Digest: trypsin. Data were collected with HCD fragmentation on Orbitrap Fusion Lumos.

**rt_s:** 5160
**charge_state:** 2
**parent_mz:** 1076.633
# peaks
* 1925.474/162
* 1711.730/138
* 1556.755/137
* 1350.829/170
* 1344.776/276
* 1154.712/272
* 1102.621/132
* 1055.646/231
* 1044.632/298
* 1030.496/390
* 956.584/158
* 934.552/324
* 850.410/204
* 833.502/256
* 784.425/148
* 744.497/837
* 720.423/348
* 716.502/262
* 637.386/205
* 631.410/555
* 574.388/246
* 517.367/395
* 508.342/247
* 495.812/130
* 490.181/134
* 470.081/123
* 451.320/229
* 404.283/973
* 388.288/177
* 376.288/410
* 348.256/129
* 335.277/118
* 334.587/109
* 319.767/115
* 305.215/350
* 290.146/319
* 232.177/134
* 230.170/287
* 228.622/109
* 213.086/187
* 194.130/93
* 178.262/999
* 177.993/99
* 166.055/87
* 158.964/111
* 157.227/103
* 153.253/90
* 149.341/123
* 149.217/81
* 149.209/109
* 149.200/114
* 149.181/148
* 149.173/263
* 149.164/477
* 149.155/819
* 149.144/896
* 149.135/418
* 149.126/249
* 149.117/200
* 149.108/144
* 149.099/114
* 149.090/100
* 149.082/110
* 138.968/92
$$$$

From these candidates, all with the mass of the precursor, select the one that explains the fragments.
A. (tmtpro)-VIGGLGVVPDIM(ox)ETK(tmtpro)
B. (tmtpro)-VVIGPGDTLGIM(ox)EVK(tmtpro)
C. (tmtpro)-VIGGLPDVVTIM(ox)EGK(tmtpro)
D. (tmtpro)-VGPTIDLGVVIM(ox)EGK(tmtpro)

Answer: C
b and y ions matched to peaks: 6 for A, 2 for B, 12 for C and 5 for D.

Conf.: 0.99
Fragment assignments:
404.28  b1
744.50  b5
631.41  b4
376.29  a1
517.37  b2
305.22  tag ion
720.42  y4-CH4SO
934.55  y6-CH4SO
1044.63  parent-CH4SO 2+
1344.78  y10-CH4SO
1154.71  b9
716.50  a5
833.50  y5-CH4SO
508.34  y2
574.39  b3
1055.65  b8
451.32  y1
637.39  y3
1350.83  b11-H2O
956.58  b7
784.43  y4